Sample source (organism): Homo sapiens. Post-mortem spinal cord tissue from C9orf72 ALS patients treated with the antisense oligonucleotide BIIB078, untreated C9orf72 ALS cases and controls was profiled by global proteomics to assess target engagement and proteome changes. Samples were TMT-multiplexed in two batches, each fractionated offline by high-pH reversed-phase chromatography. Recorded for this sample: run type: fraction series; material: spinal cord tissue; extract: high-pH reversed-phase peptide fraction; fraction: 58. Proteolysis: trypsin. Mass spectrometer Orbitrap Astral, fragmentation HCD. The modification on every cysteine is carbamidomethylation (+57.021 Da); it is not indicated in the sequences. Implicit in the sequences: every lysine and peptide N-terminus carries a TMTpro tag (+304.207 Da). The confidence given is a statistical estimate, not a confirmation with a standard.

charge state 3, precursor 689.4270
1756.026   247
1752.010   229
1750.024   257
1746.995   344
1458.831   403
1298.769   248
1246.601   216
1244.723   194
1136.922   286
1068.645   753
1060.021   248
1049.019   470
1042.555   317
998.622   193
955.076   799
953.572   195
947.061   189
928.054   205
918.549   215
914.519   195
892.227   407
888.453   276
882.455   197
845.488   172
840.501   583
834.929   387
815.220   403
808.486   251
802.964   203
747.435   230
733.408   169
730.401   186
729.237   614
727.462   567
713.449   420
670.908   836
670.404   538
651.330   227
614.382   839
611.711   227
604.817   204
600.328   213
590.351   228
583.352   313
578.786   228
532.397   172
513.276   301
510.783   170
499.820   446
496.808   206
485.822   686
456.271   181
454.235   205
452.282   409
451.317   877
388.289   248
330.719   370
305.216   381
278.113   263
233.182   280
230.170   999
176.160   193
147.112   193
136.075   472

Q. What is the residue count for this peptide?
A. Peptide length = 10 residues.

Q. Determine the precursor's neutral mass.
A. Computed: 2065.259 Da. Method: (m/z − 1.00728) × 3.

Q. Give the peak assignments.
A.
m/z 451.317: y1 +K
m/z 614.382: y2 +Y
m/z 727.462: y3 +I
m/z 1068.645: y6 +PMI
m/z 452.282: b1 +F
m/z 998.622: b4 +GGK
m/z 499.820: b4++
m/z 670.404: b7++ +PMI
m/z 808.486: b9++ +IY
m/z 136.075: immonium Y
m/z 305.216: tag ion
m/z 670.908: b7++ iso1

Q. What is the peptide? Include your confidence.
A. FGGKPMIIYK
Confidence: near certain, 98%

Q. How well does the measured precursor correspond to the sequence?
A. The calculated m/z comes out at 689.4266, for an error of +0.6 ppm.

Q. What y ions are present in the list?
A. y1, y2, y3 and y6.

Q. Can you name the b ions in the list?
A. b1, b4, b7 and b9.

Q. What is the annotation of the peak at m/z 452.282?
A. m/z: 452.282 | Ion: b1 | Description: the first residue (F), charge 1+